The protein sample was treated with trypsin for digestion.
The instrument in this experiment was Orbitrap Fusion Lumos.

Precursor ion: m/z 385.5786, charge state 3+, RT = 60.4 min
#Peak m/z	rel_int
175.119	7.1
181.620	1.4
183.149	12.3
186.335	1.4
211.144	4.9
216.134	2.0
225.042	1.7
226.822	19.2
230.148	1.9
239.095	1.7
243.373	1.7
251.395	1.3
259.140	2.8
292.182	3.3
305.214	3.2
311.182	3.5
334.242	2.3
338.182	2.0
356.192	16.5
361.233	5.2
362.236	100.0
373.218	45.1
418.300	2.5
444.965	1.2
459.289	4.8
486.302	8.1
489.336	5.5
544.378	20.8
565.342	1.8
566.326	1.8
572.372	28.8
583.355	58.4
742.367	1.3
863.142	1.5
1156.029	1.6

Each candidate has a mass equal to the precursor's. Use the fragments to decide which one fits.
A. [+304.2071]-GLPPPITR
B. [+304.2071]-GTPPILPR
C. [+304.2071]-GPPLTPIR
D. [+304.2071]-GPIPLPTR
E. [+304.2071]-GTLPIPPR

D fits best. Matched b and y ions by option: 6 for A, 2 for B, 4 for C, 8 for D and 2 for E.

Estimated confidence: 99%
Peak identities:
  175.119 y1
  183.149 int. PI-CO
  211.144 int. PI
  259.140 y2-NH3
  292.182 y5^2+
  305.214 tag ion
  334.242 a1
  356.192 y3-NH3
  362.236 b1
  373.218 y3
  459.289 b2
  486.302 y4
  544.378 a3
  565.342 y5-H2O
  566.326 y5-NH3
  572.372 b3
  583.355 y5